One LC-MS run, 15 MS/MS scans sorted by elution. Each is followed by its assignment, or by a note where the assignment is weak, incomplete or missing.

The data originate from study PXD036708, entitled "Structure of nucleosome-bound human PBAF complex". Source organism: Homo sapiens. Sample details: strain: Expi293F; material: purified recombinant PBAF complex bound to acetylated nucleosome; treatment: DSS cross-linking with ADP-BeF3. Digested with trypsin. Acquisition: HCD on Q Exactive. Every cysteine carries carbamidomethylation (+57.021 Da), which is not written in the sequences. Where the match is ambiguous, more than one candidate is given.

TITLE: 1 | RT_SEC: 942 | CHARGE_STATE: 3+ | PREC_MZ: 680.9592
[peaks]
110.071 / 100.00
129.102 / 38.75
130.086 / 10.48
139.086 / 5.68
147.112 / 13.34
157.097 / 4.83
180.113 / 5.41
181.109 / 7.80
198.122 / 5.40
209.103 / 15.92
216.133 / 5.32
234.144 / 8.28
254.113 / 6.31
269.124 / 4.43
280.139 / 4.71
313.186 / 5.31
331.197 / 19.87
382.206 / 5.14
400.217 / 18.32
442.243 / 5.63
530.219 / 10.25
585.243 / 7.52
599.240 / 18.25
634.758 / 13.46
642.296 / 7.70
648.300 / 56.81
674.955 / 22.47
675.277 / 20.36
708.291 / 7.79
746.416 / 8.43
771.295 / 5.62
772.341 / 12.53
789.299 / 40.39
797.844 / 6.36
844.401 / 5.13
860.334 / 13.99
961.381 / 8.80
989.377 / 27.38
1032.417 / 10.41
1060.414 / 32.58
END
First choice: EREDSGDAEAHAFKS(+79.97)PSK [secure]
Peak annotations: 110.071 = Imm-H, 129.102 = y1-H2O, 130.086 = y1-NH3, 147.112 = y1, 157.097 = y3-H2O^2+, 181.109 = internal-AH-CO, 209.103 = internal-AH, 216.133 = y2-H2O, 234.144 = y2, 269.124 = b2-NH3, 280.139 = internal-AHA, 313.186 = y3-H2O, 331.197 = y3, 400.217 = y4-H3PO4, 442.243 = y8-H3PO4^2+, 530.219 = b4, 599.240 = b11^2+, 634.758 = b12^2+, 648.300 = prec-H3PO4^3+, 674.955 = prec-H2O^3+, 675.277 = prec-NH3^3+, 708.291 = b13^2+, 746.416 = y7-H3PO4, 771.295 = b7-H2O, 772.341 = b14^2+, 789.299 = b7, 844.401 = y7, 860.334 = b8, 961.381 = a9, 989.377 = b9, 1032.417 = a10, 1060.414 = b10

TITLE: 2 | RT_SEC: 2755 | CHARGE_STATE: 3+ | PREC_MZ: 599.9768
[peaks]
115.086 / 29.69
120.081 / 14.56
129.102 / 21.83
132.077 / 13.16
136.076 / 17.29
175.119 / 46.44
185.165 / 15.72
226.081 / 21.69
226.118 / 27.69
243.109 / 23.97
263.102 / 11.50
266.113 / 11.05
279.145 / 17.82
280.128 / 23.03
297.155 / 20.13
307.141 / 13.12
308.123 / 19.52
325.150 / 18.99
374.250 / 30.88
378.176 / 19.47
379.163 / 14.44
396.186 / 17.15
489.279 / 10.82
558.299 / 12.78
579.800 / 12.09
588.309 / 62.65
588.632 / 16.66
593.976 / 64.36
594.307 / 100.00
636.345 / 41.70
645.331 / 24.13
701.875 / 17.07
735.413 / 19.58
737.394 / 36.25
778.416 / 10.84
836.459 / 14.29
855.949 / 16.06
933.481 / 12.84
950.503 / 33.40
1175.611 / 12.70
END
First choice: no reliable match

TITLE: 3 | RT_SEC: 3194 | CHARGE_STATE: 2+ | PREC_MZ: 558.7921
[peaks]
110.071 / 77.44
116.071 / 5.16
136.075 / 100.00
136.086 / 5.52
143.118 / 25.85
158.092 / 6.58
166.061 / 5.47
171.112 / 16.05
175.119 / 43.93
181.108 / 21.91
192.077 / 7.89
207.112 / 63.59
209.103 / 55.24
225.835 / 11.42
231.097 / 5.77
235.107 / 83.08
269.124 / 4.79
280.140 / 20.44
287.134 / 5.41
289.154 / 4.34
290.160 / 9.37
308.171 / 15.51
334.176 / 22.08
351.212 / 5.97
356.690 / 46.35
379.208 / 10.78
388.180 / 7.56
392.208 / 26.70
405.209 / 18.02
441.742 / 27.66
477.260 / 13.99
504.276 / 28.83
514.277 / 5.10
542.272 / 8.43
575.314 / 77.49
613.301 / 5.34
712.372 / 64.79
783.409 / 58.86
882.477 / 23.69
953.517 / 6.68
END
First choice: YAVAHAVTER [secure]
Peak annotations: 110.071 = Imm-H, 136.075 = Imm-Y, 143.118 = internal-AV-CO, 158.092 = y1-NH3, 171.112 = internal-AV, 175.119 = y1, 181.108 = internal-AH-CO, 207.112 = a2, 209.103 = internal-AH, 231.097 = internal-TE, 235.107 = b2, 280.140 = internal-AHA, 287.134 = y2-NH3, 308.171 = internal-VAH, 334.176 = b3, 356.690 = b7^2+, 379.208 = internal-AVAH, 388.180 = y3-NH3, 392.208 = y7^2+, 405.209 = b4, 441.742 = y8^2+, 477.260 = y9^2+, 504.276 = y4, 514.277 = a5, 542.272 = b5, 575.314 = y5, 712.372 = b7, 783.409 = y7, 882.477 = y8, 953.517 = y9

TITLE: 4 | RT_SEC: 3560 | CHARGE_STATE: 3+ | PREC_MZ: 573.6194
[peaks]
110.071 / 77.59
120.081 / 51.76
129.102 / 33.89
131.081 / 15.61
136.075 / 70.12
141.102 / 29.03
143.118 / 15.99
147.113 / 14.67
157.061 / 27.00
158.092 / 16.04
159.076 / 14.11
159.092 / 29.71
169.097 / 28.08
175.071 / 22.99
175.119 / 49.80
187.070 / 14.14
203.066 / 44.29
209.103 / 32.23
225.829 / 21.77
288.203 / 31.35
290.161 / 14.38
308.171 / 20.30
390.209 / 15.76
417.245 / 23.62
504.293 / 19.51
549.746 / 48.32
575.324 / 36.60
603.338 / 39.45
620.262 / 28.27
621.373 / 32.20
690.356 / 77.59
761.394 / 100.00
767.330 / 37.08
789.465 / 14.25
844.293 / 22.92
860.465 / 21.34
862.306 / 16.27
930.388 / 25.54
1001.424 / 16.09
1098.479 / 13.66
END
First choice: HAVITVPAYFN(+0.98)DSQR [probable]
Peak annotations: 110.071 = Imm-H, 120.081 = Imm-F, 136.075 = Imm-Y, 141.102 = internal-PA-CO, 158.092 = y1-NH3, 169.097 = internal-PA, 175.071 = internal-DS-CO, 175.119 = y1, 203.066 = internal-DS, 209.103 = b2, 290.161 = b3-H2O, 308.171 = b3, 390.209 = y3, 504.293 = b5-H2O, 549.746 = y9^2+, 620.262 = y5, 621.373 = b6, 767.330 = y6, 789.465 = b8, 930.388 = y7, 1001.424 = y8, 1098.479 = y9

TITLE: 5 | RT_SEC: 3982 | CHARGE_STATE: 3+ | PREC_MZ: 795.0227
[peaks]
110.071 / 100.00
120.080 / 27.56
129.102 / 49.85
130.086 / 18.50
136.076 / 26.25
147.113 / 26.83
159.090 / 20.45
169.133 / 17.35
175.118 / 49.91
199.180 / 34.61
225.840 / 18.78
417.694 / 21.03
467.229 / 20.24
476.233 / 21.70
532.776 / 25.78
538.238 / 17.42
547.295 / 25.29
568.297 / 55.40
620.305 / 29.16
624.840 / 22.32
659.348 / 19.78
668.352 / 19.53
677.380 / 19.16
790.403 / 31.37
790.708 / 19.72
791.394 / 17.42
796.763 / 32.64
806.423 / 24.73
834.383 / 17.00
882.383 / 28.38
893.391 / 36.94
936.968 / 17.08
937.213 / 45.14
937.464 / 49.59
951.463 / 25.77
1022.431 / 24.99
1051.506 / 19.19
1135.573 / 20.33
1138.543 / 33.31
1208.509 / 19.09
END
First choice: GGKDVYPGQCLWEGCEPFQR [probable]
Peak annotations: 120.080 = Imm-F, 136.076 = Imm-Y, 159.090 = Imm-W, 175.118 = y1, 547.295 = y4, 620.305 = b6, 882.383 = y14^2+, 893.391 = y7, 1022.431 = y8, 1208.509 = y9

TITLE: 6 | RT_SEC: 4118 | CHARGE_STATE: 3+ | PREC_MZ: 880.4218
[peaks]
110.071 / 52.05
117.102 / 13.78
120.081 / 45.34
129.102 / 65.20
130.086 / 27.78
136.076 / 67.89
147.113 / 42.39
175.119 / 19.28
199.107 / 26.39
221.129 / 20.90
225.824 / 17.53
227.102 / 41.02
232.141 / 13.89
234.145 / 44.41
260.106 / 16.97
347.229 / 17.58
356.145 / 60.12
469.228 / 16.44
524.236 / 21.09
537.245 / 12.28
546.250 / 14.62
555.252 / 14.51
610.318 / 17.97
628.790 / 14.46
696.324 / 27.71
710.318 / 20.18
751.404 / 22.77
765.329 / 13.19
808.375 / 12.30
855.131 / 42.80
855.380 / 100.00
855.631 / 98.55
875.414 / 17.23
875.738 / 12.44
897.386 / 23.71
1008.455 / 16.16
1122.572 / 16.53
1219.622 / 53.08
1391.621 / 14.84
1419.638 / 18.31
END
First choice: VCYRGEDKTFYPEEISSMVLSK at M+1 [secure]
Peak annotations: 120.081 = Imm-F, 129.102 = y1-H2O, 130.086 = y1-NH3, 136.076 = Imm-Y, 147.113 = y1, 234.145 = y2, 260.106 = b2, 347.229 = y3, 356.145 = internal-PEE, 469.228 = internal-PEEI, 546.250 = b9-H2O^2+, 555.252 = b9^2+, 610.318 = y11^2+, 628.790 = b10^2+, 710.318 = b11^2+, 751.404 = y7, 765.329 = b6, 1008.455 = b8, 1122.572 = y10, 1219.622 = y11, 1419.638 = b11

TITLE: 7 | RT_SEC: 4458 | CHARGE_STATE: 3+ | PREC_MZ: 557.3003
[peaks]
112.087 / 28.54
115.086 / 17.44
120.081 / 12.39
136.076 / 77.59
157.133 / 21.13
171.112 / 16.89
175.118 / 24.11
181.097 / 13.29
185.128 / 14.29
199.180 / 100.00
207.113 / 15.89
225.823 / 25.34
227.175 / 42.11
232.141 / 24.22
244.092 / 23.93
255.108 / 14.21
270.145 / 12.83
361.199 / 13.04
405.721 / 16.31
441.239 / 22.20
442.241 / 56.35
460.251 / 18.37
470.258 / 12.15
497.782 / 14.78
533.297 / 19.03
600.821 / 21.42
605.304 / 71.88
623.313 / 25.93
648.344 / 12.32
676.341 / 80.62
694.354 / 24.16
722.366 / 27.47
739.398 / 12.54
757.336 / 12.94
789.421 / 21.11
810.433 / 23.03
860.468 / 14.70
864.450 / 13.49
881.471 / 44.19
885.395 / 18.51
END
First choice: no reliable match

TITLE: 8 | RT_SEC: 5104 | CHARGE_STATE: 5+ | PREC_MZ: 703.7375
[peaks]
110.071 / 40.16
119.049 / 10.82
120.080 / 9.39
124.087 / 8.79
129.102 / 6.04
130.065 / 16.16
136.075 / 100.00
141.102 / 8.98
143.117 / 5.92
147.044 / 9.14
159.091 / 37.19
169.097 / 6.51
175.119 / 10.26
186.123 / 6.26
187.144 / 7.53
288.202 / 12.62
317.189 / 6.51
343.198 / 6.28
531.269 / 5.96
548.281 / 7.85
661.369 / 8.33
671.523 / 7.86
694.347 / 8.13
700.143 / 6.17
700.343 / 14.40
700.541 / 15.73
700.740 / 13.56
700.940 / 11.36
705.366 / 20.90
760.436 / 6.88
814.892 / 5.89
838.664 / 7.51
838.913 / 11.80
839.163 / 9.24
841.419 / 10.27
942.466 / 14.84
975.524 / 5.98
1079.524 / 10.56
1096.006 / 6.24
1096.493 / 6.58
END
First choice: no peptide assigned

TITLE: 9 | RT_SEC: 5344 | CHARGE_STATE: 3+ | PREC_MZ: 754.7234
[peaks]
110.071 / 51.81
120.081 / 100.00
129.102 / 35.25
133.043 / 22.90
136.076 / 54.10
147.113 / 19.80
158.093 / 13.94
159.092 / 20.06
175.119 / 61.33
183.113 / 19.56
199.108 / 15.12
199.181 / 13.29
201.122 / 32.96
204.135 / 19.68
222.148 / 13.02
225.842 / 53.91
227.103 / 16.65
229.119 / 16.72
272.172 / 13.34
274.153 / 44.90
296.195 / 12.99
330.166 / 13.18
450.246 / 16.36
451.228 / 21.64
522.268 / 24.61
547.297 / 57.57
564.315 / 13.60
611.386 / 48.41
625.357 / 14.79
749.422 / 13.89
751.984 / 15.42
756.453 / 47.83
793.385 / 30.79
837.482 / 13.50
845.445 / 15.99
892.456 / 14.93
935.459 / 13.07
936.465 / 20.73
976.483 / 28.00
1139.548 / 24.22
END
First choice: IRELVPESQAYMD(-18.01)LLAFER [uncertain]
Peak annotations: 120.081 = Imm-F, 136.076 = Imm-Y, 158.093 = y1-NH3, 175.119 = y1, 451.228 = y3, 522.268 = y4, 611.386 = b5, 837.482 = b7, 845.445 = y7, 976.483 = y8, 1139.548 = y9

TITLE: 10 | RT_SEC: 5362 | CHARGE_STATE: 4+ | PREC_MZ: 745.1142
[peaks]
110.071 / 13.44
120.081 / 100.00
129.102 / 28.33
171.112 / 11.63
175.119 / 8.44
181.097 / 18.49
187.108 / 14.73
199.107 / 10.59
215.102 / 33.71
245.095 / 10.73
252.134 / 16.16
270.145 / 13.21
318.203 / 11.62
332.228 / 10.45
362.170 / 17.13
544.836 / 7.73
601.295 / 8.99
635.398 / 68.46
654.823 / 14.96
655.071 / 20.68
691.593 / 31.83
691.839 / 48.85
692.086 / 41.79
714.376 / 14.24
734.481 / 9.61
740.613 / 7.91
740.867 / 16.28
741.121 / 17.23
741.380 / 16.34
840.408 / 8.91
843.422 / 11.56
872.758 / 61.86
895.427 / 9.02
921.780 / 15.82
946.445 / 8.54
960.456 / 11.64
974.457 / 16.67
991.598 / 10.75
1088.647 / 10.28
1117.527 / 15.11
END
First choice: VDFPTAIGMVVERDDGSTLMEID(-18.01)GDKGK [outside chance]; VDFPTAIGMVVERDDGSTLMEIDGD(-18.01)KGK [outside chance]
Peak annotations for the leading candidate: 120.081 = Imm-F, 129.102 = y1-H2O, 171.112 = internal-IG, 181.097 = internal-PT-H2O, 187.108 = a2, 199.107 = internal-PT, 215.102 = b2, 252.134 = internal-PTA-H2O, 270.145 = internal-PTA, 332.228 = y3, 362.170 = b3, 601.295 = y6, 654.823 = y25^4+, 655.071 = y25^4+ iso1, 714.376 = y7, 740.613 = prec-H2O^4+, 740.867 = prec-H2O^4+ iso1, 741.121 = prec-H2O^4+ iso2, 840.408 = y24^3+, 843.422 = y8, 872.758 = y25^3+, 895.427 = b17^2+, 921.780 = y26^3+, 974.457 = y9, 1117.527 = y21^2+

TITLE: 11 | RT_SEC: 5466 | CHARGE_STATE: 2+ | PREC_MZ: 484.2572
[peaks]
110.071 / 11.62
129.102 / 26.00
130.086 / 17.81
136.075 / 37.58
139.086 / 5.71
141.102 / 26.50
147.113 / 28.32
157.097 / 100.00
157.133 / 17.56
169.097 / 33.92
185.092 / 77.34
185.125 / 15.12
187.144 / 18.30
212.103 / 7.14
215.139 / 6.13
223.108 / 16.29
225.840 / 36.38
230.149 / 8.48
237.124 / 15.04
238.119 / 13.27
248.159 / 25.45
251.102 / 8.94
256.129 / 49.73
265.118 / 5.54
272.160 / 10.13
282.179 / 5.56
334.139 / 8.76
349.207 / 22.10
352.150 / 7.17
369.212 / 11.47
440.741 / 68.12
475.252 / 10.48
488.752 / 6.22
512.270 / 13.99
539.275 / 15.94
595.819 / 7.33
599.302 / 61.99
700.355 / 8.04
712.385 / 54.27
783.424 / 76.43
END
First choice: SPALSYTTK [secure]
Peak annotations: 129.102 = y1-H2O, 130.086 = y1-NH3, 136.075 = Imm-Y, 141.102 = internal-PA-CO, 147.113 = y1, 157.097 = a2, 169.097 = internal-PA, 185.092 = b2, 223.108 = internal-SY-CO, 230.149 = y2-H2O, 237.124 = internal-YT-CO, 238.119 = b3-H2O, 248.159 = y2, 251.102 = internal-SY, 256.129 = b3, 265.118 = internal-YT, 272.160 = internal-ALS, 282.179 = internal-PAL, 334.139 = internal-SYT-H2O, 349.207 = y3, 352.150 = internal-SYT, 369.212 = b4, 440.741 = y8^2+, 475.252 = prec-H2O^2+, 512.270 = y4, 599.302 = y5, 712.385 = y6, 783.424 = y7

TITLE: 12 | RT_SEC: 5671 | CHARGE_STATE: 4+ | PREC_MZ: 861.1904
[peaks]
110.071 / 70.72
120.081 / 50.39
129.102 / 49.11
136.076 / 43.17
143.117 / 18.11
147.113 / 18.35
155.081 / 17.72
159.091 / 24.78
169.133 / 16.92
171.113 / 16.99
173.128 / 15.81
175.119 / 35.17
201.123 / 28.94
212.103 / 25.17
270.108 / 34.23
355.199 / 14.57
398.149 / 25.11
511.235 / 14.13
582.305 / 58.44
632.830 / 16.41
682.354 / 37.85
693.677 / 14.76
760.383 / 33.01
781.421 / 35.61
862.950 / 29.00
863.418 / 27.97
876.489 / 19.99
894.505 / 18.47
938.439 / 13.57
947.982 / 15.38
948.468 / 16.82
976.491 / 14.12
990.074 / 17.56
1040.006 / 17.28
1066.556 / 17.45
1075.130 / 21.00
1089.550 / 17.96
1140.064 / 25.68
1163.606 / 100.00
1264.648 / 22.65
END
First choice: EMHLAEQVTN(+0.98)NLKELAQQVTPGDIVSTYGVR [outside chance]; EMHLAEQVTNN(+0.98)LKELAQQVTPGDIVSTYGVR [outside chance]; EMHLAEQVTNNLKELAQQVTPGDIVSTYGVR at M+1 [outside chance]; EMHLAEQVTNNLKELAQ(+0.98)QVTPGDIVSTYGVR [outside chance]
Peak annotations for the leading candidate: 110.071 = Imm-H, 136.076 = Imm-Y, 155.081 = internal-PG, 173.128 = internal-VT-CO, 175.119 = y1, 201.123 = internal-VT, 270.108 = internal-PGD, 355.199 = internal-VTPG, 398.149 = b3, 511.235 = b4, 582.305 = y11^2+, 632.830 = y12^2+, 682.354 = y6, 693.677 = b18^3+, 760.383 = b20^3+, 781.421 = y7, 876.489 = y8-H2O, 894.505 = y8, 938.439 = b8, 1040.006 = b18^2+, 1066.556 = y10, 1089.550 = b19^2+, 1140.064 = b20^2+, 1163.606 = y11, 1264.648 = y12

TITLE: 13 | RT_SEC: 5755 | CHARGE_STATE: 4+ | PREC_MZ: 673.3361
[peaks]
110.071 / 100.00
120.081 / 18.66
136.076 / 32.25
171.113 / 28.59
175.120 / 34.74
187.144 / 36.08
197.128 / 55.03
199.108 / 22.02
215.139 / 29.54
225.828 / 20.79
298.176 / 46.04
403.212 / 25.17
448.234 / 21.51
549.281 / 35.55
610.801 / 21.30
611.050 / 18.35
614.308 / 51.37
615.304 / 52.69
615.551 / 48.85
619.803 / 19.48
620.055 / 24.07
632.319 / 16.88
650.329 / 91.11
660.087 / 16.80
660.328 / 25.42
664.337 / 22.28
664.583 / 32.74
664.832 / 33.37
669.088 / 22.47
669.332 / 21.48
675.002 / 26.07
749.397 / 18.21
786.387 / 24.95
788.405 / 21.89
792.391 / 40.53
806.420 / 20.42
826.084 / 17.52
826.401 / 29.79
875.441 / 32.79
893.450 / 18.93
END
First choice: LTTPTYGD(-18.01)LNHLVSATMSGVTTCLR [outside chance]; LTTPTYGDLNHLVSAT(-18.01)MSGVTTCLR [outside chance]; LTTPT(-18.01)YGDLNHLVSATMSGVTTCLR [outside chance]; LTTPTYGDLNHLVS(-18.01)ATMSGVTTCLR [outside chance]
Peak annotations for the leading candidate: 110.071 = Imm-H, 136.076 = Imm-Y, 171.113 = internal-TP-CO, 175.120 = y1, 187.144 = a2, 197.128 = b2-H2O, 199.108 = internal-TP, 215.139 = b2, 298.176 = b3-H2O, 448.234 = y3, 549.281 = y4, 619.803 = y23^4+, 620.055 = y23^4+ iso1, 632.319 = y5-H2O, 650.329 = y5, 669.088 = prec-NH3^4+, 669.332 = prec-NH3^4+ iso1, 749.397 = y6, 788.405 = y7-H2O, 792.391 = y22^3+, 806.420 = y7, 875.441 = y8-H2O, 893.450 = y8

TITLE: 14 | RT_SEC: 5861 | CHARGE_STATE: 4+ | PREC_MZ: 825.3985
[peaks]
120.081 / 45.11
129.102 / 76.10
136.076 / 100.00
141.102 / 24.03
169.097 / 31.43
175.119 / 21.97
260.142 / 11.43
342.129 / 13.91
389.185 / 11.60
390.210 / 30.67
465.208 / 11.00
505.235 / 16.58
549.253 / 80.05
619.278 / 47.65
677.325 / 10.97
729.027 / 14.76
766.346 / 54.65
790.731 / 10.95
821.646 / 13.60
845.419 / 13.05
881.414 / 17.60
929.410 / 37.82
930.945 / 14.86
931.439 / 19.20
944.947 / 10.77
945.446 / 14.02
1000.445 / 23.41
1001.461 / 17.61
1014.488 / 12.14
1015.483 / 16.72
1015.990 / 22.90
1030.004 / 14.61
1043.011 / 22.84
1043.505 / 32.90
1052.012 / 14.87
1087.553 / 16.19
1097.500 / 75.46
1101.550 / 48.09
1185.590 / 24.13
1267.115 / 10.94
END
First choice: MKEIAEAYLGYPVTNAVITVPAYFNDSQR, carrying a calcium ion in place of two protons (+37.947 Da) at an undetermined site [uncertain]
Peak annotations: 120.081 = Imm-F, 136.076 = Imm-Y, 141.102 = internal-PA-CO, 169.097 = internal-PA, 175.119 = y1, 260.142 = b2, 389.185 = b3, 390.210 = y3, 465.208 = y7^2+, 505.235 = y4, 549.253 = y9^2+, 619.278 = y5, 766.346 = y6, 929.410 = y7, 944.947 = b17^2+, 945.446 = b17^2+ iso1, 1000.445 = y8, 1043.011 = b19-H2O^2+, 1043.505 = b19-NH3^2+, 1052.012 = b19^2+, 1097.500 = y9, 1101.550 = b20^2+, 1185.590 = b22^2+, 1267.115 = b23^2+

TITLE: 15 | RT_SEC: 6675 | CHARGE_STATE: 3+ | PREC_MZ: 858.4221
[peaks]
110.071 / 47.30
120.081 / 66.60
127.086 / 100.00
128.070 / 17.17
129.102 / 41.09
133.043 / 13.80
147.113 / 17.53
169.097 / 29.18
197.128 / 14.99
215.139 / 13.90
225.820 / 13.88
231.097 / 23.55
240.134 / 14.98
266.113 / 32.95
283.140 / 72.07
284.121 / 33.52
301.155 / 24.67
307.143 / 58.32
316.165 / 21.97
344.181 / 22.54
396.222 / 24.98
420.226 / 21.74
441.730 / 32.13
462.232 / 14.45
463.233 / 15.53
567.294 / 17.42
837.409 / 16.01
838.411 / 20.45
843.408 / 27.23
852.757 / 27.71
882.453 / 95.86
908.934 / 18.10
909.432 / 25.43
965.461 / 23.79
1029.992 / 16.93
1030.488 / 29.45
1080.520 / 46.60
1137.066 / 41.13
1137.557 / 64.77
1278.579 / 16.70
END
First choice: EK(+43.01)LTELMFEHYNIPAFFLCK [favoured]; (+43.01)-EKLTELMFEHYNIPAFFLCK [outside chance]
Peak annotations for the leading candidate: 110.071 = Imm-H, 120.081 = Imm-F, 129.102 = y1-H2O, 133.043 = Imm-C(cam), 147.113 = y1, 169.097 = internal-PA, 197.128 = internal-LT-H2O, 215.139 = internal-LT, 231.097 = internal-TE, 283.140 = b2-H2O, 284.121 = b2-NH3, 307.143 = y2, 316.165 = internal-PAF, 344.181 = internal-LTE, 396.222 = b3-H2O, 420.226 = y3, 441.730 = y7^2+, 463.233 = internal-PAFF, 567.294 = y4, 837.409 = b13-H2O^2+, 843.408 = y13^2+, 882.453 = y7, 908.934 = y14^2+, 909.432 = y14^2+ iso1, 1029.992 = y16^2+, 1030.488 = y16^2+ iso1, 1080.520 = y17^2+, 1137.066 = y18^2+